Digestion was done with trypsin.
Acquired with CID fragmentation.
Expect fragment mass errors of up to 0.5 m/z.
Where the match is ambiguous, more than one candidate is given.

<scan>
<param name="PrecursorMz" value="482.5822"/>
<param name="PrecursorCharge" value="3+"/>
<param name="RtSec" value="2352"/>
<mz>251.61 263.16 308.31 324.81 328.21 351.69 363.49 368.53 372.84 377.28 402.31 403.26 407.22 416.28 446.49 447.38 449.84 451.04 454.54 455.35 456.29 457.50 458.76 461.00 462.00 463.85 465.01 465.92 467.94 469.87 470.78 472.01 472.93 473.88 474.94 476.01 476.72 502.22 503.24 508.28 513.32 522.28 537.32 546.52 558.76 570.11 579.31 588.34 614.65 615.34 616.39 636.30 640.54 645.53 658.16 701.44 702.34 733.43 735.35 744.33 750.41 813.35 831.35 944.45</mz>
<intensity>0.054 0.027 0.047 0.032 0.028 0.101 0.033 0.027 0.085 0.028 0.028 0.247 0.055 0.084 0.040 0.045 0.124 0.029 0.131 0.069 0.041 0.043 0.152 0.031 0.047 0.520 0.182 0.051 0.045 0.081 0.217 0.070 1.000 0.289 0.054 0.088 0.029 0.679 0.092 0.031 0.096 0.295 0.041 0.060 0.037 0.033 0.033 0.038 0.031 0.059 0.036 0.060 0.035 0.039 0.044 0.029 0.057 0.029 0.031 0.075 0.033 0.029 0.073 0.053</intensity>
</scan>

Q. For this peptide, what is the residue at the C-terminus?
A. That is arginine (R).

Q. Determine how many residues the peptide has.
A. The peptide is 12 residues long.

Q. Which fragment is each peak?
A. 403.26 [y3]; 502.22 [y4]; 702.34 [y6]; 351.69 [y6++]; 744.33 [b6]; 372.84 [b6++]; 944.45 [b8]; 472.93 [b8++]; 579.31 [b10++]; 636.30 [b11++]; 463.85 [b8-H2O++]; 513.32 [b9-H2O++]; 416.28 [b7++ or y7++]; 522.28 [b9++ or y9-H2O++]; 503.24 [y4 iso1]

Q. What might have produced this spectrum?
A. LRDETESIVNNR (confidence 0.99)

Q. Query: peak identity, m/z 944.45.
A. m/z 944.45 corresponds to b8, i.e. the first 8 residues (LRDETESI), charge 1+.

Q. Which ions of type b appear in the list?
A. b6, b8, b10 and b11.

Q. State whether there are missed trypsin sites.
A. 1 skipped, after R2.

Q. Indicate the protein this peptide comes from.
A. Dynamin (A0A8W8LHN7), residues 453 to 464; it is shared, with other genes numbering 3.